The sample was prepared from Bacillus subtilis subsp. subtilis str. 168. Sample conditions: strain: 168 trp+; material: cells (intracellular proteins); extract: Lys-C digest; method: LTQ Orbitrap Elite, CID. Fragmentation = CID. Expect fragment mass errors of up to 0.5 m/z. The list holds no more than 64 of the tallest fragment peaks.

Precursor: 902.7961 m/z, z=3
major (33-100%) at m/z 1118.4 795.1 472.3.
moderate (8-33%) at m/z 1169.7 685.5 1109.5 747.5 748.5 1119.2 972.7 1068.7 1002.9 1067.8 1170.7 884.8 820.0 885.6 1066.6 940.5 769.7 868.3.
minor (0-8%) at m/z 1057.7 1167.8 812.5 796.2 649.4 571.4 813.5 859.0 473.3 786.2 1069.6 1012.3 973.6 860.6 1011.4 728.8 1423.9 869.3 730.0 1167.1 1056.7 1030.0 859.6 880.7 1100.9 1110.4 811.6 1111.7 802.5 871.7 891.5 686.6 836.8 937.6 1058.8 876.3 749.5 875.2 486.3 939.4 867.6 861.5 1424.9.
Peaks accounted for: [(472.3, "y4"), (473.3, "y4 M+1"), (486.3, "b4"), (571.4, "y5"), (649.4, "b5"), (685.5, "y6"), (686.6, "y6 M+1"), (747.5, "b13^2"), (769.7, "y14^2"), (802.5, "b14-H2O^2"), (812.5, "b6"), (820.0, "y15^2"), (867.6, "y8-H2O"), (868.3, "b15^2"), (885.6, "y8"), (940.5, "b8"), (972.7, "y9"), (973.6, "y9 M+1"), (1002.9, "b18-H2O^2"), (1118.4, "b20^2"), (1169.7, "b10"), (1170.7, "b10 M+1")]
First choice: VTVE(cam)YYGAQTPLNQLSSINVPEAR
Assignment confidence: 0.70
Precursor neutral mass: 2705.366 Da